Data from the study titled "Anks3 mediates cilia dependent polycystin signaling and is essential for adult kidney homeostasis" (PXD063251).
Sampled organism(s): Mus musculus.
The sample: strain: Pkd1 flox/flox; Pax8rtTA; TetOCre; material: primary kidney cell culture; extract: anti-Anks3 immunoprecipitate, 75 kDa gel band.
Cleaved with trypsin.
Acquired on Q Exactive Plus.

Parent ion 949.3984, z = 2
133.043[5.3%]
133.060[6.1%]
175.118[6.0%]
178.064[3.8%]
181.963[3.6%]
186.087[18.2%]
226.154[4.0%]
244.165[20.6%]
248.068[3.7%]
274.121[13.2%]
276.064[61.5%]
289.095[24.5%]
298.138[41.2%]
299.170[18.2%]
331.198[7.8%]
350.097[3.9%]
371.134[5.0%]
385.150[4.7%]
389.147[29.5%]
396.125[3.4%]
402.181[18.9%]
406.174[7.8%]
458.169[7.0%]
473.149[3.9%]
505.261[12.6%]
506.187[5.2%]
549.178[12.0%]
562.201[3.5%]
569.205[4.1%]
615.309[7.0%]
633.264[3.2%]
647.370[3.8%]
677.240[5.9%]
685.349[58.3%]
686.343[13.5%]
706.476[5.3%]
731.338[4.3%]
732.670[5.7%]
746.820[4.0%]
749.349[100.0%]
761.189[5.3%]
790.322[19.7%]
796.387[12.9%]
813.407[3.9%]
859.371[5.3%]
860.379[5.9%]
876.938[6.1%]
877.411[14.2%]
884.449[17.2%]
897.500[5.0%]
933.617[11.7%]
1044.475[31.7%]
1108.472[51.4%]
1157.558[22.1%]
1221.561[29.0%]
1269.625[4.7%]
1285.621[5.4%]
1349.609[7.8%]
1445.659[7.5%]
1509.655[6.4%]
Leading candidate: DC(cam)LC(cam)QLC(cam)AQPM(ox)SSSPK
Assignment confidence: very high
Modified residues: carbamidomethylation on C2, carbamidomethylation on C4, carbamidomethylation on C7 and oxidation on M11 | Molecular formula: C74H124N22O28S4 | Mass error: -0.8 ppm | Explained intensity: 73% | Cleavages seen: 10 of 15 | Neutral mass: 1896.782 Da
Assignments: 133.043 -> imm C(cam); 226.154 -> y2-18; 244.165 -> y2; 248.068 -> a2; 274.121 -> internal C(cam)L; 276.064 -> b2; 289.095 -> internal C(cam)Q; 331.198 -> y3; 371.134 -> b3-18; 389.147 -> b3; 402.181 -> internal LC(cam)Q; 505.261 -> y5; 506.187 -> internal PM(ox)SSS; 549.178 -> b4; 677.240 -> b5; 685.349 -> y7-64; 731.338 -> y7-18; 746.820 -> y13-17^2; 749.349 -> y7; 790.322 -> b6; 813.407 -> y8-64; 860.379 -> y8-17; 877.411 -> y8; 884.449 -> y9-64; 1044.475 -> y10-64; 1108.472 -> y10; 1157.558 -> y11-64; 1221.561 -> y11; 1285.621 -> y12-64; 1349.609 -> y12; 1445.659 -> y13-64; 1509.655 -> y13